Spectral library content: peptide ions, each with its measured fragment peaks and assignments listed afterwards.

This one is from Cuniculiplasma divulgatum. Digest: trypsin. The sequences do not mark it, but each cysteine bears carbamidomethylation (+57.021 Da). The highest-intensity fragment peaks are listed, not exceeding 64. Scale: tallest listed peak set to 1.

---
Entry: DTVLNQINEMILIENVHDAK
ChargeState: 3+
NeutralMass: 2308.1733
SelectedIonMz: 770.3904
data:
- [72.077, 0.01]
- [217.080, 0.01, "b2"]
- [298.137, 0.05, "b3-H2O"]
- [316.147, 0.02, "b3"]
- [356.189, 0.01]
- [429.231, 0.01, "b4"]
- [470.237, 0.02, "y4"]
- [651.363, 0.01]
- [671.839, 0.01]
- [698.376, 0.02, "y18 3+"]
- [729.410, 0.05]
- [736.375, 0.01]
- [741.057, 0.19]
- [742.400, 0.03]
- [748.890, 0.01]
- [755.075, 0.02]
- [765.394, 0.02]
- [766.403, 0.04, "b7-H2O"]
- [773.367, 0.01]
- [779.874, 0.03]
- [781.067, 0.01]
- [784.396, 0.05]
- [784.736, 0.08]
- [812.398, 0.03, "y7"]
- [819.940, 0.02, "y14 2+"]
- [879.484, 0.09]
- [883.966, 0.02, "y15 2+"]
- [925.466, 0.02, "y8"]
- [932.465, 0.02, "y16-NH3 2+"]
- [934.491, 0.01]
- [955.106, 0.05]
- [955.460, 0.05]
- [978.556, 0.01]
- [992.047, 0.01]
- [999.014, 0.02]
- [1038.571, 0.02, "y9"]
- [1039.559, 0.01]
- [1051.097, 0.02]
- [1064.090, 0.01]
- [1065.591, 0.02]
- [1151.653, 0.02, "y10"]
- [1262.956, 0.01]
- [1421.566, 0.01]
- [1485.679, 0.02]
- [1525.776, 0.02, "y13"]
- [1549.307, 0.01]
- [1560.636, 0.01]
- [1582.316, 0.01]
- [1880.958, 0.11, "y16"]
- [1910.935, 0.04]
- [1977.022, 0.01, "b17"]
- [1994.049, 0.10, "y17"]
- [2309.189, 1.00, "precursor"]
Conf.: very likely